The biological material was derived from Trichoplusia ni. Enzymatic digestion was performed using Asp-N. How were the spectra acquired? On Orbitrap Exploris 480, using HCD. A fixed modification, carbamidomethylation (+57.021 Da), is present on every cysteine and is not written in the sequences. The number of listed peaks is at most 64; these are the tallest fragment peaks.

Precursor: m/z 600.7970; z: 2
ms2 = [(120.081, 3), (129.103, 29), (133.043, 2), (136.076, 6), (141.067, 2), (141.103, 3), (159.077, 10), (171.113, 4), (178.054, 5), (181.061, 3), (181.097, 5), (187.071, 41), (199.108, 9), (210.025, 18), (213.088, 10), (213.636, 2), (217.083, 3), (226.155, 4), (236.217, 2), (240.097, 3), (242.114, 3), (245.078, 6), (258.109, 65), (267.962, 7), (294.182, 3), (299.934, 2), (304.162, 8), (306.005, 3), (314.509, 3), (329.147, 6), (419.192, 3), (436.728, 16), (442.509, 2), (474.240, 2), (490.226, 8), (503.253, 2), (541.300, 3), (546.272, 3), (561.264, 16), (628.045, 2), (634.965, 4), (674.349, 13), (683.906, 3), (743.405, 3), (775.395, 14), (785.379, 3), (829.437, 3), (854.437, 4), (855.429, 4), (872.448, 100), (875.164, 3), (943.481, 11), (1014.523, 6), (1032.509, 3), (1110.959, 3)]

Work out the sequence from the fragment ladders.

The precursor m/z of 600.7970 at charge 2+ translates to a neutral mass of 1199.579 Da.

y ladder, starting at 19.018 for water plus a proton, read from the C-terminus:
y2 304.162: +285.144 = tentatively E + R, or V + W, order unknown
y3 419.192: +115.030 = D
y4 490.226: +71.034 = A
y5 561.264: +71.038 = A
y6 674.349: +113.085 = L/I
y7 775.395: +101.046 = T
y8 872.448: +97.053 = P
y9 943.481: +71.033 = A
y10 1014.523: +71.042 = A
Difference between MH+ and the last y ion: 186.06 = tentatively W, or A + D, or E + G, order unknown

b series, N-terminal residue first, counted from a proton (1.007):
b ion 187.071: +186.064 = tentatively W, or A + D, or E + G, order unknown
b ion 258.109: +71.038 = A
b ion 329.147: +71.038 = A

Putting the steps together: <186.064>AAPTLAAD<285.144>. This is not a full sequence. Each L may be isoleucine.

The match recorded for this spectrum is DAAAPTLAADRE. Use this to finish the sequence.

DA weighs 186.064, for the gap of 186.064.
RE weighs 285.144, for the gap of 285.144.
Peptide mass: 1199.578 Da (calculated).

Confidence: very strong, 99%
Peak annotations: [(304.16, "y2"), (419.19, "y3"), (490.23, "y4"), (561.26, "y5"), (674.35, "y6"), (775.40, "y7"), (872.45, "y8"), (436.73, "y8^2"), (943.48, "y9"), (1014.52, "y10"), (187.07, "b2"), (258.11, "b3"), (329.15, "b4"), (854.44, "y8-H2O"), (855.43, "y8-NH3"), (240.10, "b3-H2O"), (159.08, "a2"), (171.11, "int(PT-CO)"), (181.10, "int(PT-H2O)"), (199.11, "int(PT)")]